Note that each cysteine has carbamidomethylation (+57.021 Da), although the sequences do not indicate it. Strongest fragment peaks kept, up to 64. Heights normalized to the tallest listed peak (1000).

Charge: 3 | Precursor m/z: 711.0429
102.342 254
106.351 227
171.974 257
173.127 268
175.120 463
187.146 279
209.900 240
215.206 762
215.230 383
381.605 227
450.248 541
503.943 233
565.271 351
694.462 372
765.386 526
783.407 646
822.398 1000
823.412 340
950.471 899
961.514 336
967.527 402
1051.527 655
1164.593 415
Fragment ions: {"175.120": "y1 +R", "450.248": "y3 +QF", "565.271": "y4 +D", "765.386": "y6 +SI", "822.398": "y7 +G", "950.471": "y9 +GA", "1051.527": "y10 +T", "1164.593": "y11 +I", "783.407": "b9", "967.527": "b11 +LA", "187.146": "a2"}
Best candidate: LTGPGGATQLAITGAGSIDQFR (90%)
Modifications: none | Formula: C92H151N27O31 | Explained intensity: 61% | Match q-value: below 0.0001 | Residues the ladder does not order: L1-Q9, L10-A11, G14-A15, S17-I18, Q20-F21

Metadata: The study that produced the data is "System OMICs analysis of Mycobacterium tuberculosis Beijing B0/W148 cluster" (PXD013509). The sample is from Mycobacterium tuberculosis. Proteolysis: trypsin. Tandem mass spectra were obtained on Q Exactive.